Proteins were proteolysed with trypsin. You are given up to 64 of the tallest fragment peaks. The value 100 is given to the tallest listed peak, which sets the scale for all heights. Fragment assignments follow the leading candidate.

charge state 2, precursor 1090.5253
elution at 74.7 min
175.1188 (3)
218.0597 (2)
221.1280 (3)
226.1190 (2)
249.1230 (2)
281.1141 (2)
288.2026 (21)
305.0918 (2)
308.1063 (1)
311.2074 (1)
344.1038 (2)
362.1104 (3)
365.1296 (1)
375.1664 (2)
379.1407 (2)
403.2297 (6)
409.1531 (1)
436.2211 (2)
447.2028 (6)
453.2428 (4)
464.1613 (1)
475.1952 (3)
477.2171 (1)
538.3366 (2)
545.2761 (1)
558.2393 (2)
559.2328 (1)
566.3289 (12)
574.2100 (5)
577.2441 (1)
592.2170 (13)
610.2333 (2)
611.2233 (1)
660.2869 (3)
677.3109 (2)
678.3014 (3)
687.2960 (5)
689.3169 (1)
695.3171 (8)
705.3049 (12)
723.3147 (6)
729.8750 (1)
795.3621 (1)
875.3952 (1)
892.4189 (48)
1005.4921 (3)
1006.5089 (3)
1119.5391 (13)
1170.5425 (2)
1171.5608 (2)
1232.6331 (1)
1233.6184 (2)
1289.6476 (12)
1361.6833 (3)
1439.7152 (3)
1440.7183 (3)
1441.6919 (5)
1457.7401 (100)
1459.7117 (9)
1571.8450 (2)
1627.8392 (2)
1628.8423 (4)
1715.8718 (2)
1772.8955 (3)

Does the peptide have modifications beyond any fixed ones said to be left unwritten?
Yes. To report: carbamidomethylation on C3.

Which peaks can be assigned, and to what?
- 175.12: y1 +R
- 288.20: y2 +I
- 403.23: y3 +D
- 795.36: y6 +NYD
- 892.42: y7 +P
- 1005.49: y8 +I
- 1119.54: y9 +N
- 1232.63: y10 +I
- 1289.65: y11 +G
- 1457.74: y13 +PA
- 1627.84: y15 +GI
- 249.12: b2 +TF
- 409.15: b3 +C[Carbamidomethyl]
- 610.23: b6 +GSG
- 723.31: b7 +I
- 875.40: y7-NH3
- 1439.72: y13-H2O
- 1440.72: y13-NH3
- 592.22: b6-H2O
- 705.30: b7-H2O
- 221.13: a2
- 695.32: a7
- 218.06: int C[Carbamidomethyl]G
- 226.12: int PAG
- 305.09: int C[Carbamidomethyl]GS
- 308.11: int FC[Carbamidomethyl]
- 362.11: int C[Carbamidomethyl]GSG
- 365.13: int FC[Carbamidomethyl]G
- 375.17: int PNY
- 453.24: int PAGIN
- 566.33: int PAGINI

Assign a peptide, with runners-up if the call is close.
1) TFC[Carbamidomethyl]GSGIPAGINIPNYDDIR, 0.99

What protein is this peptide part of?
Dipeptidyl peptidase 3 (SMACR_04358, A0A8S9A2N1), residues 443 to 462.

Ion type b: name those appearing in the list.
b2, b3, b6 and b7.